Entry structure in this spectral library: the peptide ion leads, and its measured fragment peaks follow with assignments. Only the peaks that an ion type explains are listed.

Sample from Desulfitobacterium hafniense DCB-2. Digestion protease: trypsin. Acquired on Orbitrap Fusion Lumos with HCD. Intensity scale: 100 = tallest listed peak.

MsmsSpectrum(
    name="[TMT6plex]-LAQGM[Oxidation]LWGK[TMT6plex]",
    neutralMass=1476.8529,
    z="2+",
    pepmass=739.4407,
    masses=np.array([159.093, 230.172, 257.127, 315.262, 343.257, 376.279, 386.300, 414.295, 433.301, 514.360, 542.355, 571.382, 599.376, 602.354, 619.381, 682.414, 707.440, 732.466, 746.415, 795.499, 815.504, 859.497, 872.525, 981.578, 1000.584, 1038.599, 1071.622]),
    heights=np.array([4.8, 100.0, 2.8, 24.7, 34.0, 16.6, 5.2, 25.6, 32.1, 11.1, 17.6, 3.1, 15.4, 3.1, 25.8, 18.0, 84.9, 13.4, 2.6, 17.1, 6.1, 2.7, 22.0, 8.9, 11.1, 5.5, 25.7]),
    ion=["Imm-W", "intact tag", "internal AQG", "a1", "b1", "y1", "a2", "b2", "y2", "a3", "b3", "a4", "b4", "y3-NH3", "y3", "b5-CH4SO", "prec-CH4SO 2+", "y4", "b5", "b6-CH4SO", "y5-CH4SO", "b6", "y6-CH4SO", "b7-CH4SO", "y7-CH4SO", "b8-CH4SO", "y8-CH4SO"]
)
Chance of being right: 0.99

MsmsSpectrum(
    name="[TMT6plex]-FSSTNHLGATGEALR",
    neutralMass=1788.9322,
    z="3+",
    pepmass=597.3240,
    masses=np.array([110.072, 120.082, 157.135, 158.094, 159.078, 171.114, 175.121, 185.130, 187.073, 201.089, 212.105, 223.157, 224.116, 230.116, 230.172, 251.152, 252.111, 258.111, 271.179, 288.122, 288.206, 342.217, 343.201, 349.247, 359.159, 359.243, 377.242, 436.280, 443.228, 443.721, 452.234, 464.275, 508.777, 523.313, 528.283, 528.777, 533.297, 537.287, 545.309, 551.308, 624.361, 629.332, 634.345, 646.357, 652.356, 717.394, 738.404, 748.389, 756.406, 757.394, 766.399, 774.416, 869.489, 870.479, 875.465, 886.433, 887.501, 903.459, 1024.561, 1025.563]),
    heights=np.array([89.5, 1.6, 1.8, 5.2, 1.8, 1.5, 18.6, 1.9, 1.4, 1.5, 1.4, 3.8, 3.5, 1.6, 11.1, 3.0, 1.4, 4.5, 5.3, 3.1, 1.9, 3.8, 1.2, 2.3, 3.2, 9.3, 8.1, 1.4, 1.8, 7.4, 11.9, 6.8, 1.6, 2.5, 1.7, 1.2, 3.1, 3.0, 7.2, 10.4, 6.0, 1.1, 7.5, 10.0, 24.8, 9.9, 21.0, 10.7, 3.5, 3.5, 100.0, 89.6, 1.6, 1.3, 2.7, 6.5, 32.2, 4.6, 2.1, 2.2]),
    ion=["Imm-H", "Imm-F", "internal AL-CO", "y1-NH3", "internal TG", "internal LG", "y1", "internal AL", "internal GE", "internal EA", "internal GAT-H2O", "internal HL-CO", "internal NH-CO", "internal GAT", "intact tag", "internal HL", "internal NH", "internal GEA", "y2-NH3", "internal TGE", "y2", "y3-NH3", "internal LGAT", "a1", "internal ATGE", "y3", "b1", "a2", "b6-H2O 2+", "b6-NH3 2+", "b6 2+", "b2", "b7 2+", "a3", "y5-NH3", "b8-NH3 2+", "b3-H2O", "b8 2+", "y5", "b3", "a4", "y6-NH3", "b4-H2O", "y6", "b4", "y7", "a5", "b5-H2O", "y8-H2O", "y8-NH3", "b5", "y8", "y9-H2O", "y9-NH3", "a6", "b6-NH3", "y9", "b6", "y10", "y10 13C"]
)
Chance of being right: 0.99